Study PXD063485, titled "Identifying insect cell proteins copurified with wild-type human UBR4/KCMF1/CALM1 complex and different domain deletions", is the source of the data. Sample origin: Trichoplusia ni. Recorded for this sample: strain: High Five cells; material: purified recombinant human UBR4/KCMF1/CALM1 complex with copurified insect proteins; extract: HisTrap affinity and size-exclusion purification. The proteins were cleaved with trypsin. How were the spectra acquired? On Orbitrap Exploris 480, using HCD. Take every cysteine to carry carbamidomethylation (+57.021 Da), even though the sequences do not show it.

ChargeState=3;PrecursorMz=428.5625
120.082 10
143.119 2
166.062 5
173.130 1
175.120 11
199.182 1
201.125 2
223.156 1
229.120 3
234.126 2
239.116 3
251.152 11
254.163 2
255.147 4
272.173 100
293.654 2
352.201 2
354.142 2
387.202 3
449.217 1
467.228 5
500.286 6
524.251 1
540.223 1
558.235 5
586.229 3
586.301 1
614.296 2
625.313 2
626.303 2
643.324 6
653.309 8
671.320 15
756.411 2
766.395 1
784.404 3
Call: IHTDFGIIDPR
Conf.: secure, 99%
Modifications: none | Chemical formula: C58H90N16O17 | Intensity explained: 88% | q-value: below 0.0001 | Protein: Protein 4.1 homolog isoform X1 (LOC113494423, A0A7E5VJS5) | Measured neutral mass: 1282.666 Da | Order taken from the database: I1-H2
Fragment annotation: 120.082 is F immonium | 175.120 is y1 | 201.125 is int ID-CO | 223.156 is a2 | 229.120 is int ID | 239.116 is int HT | 251.152 is b2 | 254.163 is y2-H2O | 255.147 is y2-NH3 | 272.173 is y2 | 352.201 is b3 | 354.142 is int HTD | 387.202 is y3 | 449.217 is b4-H2O | 467.228 is b4 | 500.286 is y4 | 586.301 is a5 | 614.296 is b5 | 643.324 is a6 | 653.309 is b6-H2O | 671.320 is b6 | 756.411 is a7 | 766.395 is b7-H2O | 784.404 is b7